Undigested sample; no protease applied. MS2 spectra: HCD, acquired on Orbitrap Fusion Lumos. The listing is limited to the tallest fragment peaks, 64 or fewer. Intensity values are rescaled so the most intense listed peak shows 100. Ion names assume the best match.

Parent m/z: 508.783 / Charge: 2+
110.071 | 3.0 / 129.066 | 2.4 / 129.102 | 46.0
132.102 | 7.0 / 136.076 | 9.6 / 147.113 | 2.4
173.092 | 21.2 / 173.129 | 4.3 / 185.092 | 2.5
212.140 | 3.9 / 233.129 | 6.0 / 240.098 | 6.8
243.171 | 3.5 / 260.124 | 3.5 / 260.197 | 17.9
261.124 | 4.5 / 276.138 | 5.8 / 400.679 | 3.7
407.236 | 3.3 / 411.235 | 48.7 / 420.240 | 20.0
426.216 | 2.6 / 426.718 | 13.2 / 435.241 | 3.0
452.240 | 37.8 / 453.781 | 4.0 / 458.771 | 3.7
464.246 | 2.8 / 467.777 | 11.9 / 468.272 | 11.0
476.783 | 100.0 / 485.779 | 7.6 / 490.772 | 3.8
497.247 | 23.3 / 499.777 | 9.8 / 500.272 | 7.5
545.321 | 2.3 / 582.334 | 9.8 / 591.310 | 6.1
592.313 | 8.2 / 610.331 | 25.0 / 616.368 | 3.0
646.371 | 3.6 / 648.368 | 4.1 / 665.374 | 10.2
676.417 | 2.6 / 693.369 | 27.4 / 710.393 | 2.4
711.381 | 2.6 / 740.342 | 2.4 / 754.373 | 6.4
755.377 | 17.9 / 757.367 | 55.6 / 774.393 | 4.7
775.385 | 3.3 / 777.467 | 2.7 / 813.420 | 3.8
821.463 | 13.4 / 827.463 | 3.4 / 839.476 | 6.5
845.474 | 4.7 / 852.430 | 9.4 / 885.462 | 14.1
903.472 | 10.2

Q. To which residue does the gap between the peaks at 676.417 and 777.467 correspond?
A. gap=101.050; residue=threonine (T); residue mass=101.048

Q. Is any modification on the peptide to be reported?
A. Yes (cyclisation to pyroglutamate on the N-terminus and oxidation on M6).

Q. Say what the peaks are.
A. y1+ = 132.10; b2+ = 240.10; y2-NH3+ = 243.17; y2+ = 260.20; y3+ = 407.24; parent-CH4SO++ = 476.78; b4+ = 497.25; parent-H2O++ = 499.78; parent-NH3++ = 500.27; internal RLM(ox)K = 545.32; a5+ = 582.33; b5+ = 610.33; y5+ = 676.42; b6-CH4SO+ = 693.37; b6-NH3+ = 740.34; b6+ = 757.37; y6+ = 777.47; b7-CH4SO+ = 821.46; b7+ = 885.46

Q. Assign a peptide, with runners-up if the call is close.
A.
1) (pyro)-QQTRLM(ox)KI: 0.99

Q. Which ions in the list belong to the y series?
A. y1, y2, y3, y5 and y6.

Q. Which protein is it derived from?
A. RILP-like protein 1 (RILPL1, Q5EBL4), residues 197 to 204.

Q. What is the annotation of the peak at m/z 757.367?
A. Identity of m/z 757.367: b6+ - the first 6 residues (QQTRLM), charge 1+.

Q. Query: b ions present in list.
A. b2, b4, b5, b6 and b7.